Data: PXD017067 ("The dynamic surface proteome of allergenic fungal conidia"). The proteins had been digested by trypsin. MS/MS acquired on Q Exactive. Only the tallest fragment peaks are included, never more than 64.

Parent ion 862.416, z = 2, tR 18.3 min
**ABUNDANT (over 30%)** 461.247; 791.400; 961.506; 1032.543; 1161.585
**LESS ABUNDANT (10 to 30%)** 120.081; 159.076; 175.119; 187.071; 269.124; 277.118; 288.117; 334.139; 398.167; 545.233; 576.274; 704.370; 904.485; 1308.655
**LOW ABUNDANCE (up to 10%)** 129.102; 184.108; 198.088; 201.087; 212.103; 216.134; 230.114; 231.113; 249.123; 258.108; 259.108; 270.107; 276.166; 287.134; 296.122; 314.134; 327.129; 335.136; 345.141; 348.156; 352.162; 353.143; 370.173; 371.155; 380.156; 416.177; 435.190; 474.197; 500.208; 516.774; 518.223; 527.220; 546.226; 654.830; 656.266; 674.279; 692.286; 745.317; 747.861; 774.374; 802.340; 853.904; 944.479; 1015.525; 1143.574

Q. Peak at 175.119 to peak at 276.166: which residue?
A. A residue mass of 101.048, that of threonine (T), matches the observed gap of 101.047.

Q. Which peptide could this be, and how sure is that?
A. AGTGEFEAGISKDGQTR
Confidence: confident

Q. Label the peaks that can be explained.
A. {"120.081": "Imm-F", "159.076": "GT internal", "175.119": "y1+", "187.071": "GE internal", "201.087": "EA internal", "212.103": "b3-H2O+", "216.134": "SK internal", "230.114": "b3+", "249.123": "EF-CO internal", "258.108": "EAG internal", "259.108": "EF-H2O internal", "269.124": "b4-H2O+", "270.107": "TGE-H2O internal", "276.166": "y2+", "277.118": "EF internal", "287.134": "b4+", "288.117": "TGE internal", "334.139": "GEF internal", "345.141": "GTGE internal", "348.156": "FEA internal", "398.167": "b5-H2O+", "416.177": "b5+", "435.190": "TGEF internal", "461.247": "y4+", "516.774": "y10++", "545.233": "b6-H2O+", "576.274": "y5+", "654.830": "y12++", "674.279": "b7-H2O+", "692.286": "b7+", "704.370": "y6+", "745.317": "b8-H2O+", "747.861": "y14++", "774.374": "y7-NH3+", "791.400": "y7+", "802.340": "b9-H2O+", "853.904": "parent-NH3++", "904.485": "y8+", "944.479": "y9-NH3+", "961.506": "y9+", "1015.525": "y10-NH3+", "1032.543": "y10+", "1143.574": "y11-H2O+", "1161.585": "y11+", "1308.655": "y12+"}

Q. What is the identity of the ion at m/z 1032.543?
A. The peak at m/z 1032.543 belongs to y10+, i.e. the last 10 residues (AGISKDGQTR), charge 1+.

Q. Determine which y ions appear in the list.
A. y1, y2, y4, y5, y6, y7, y8, y9, y10, y11, y12 and y14.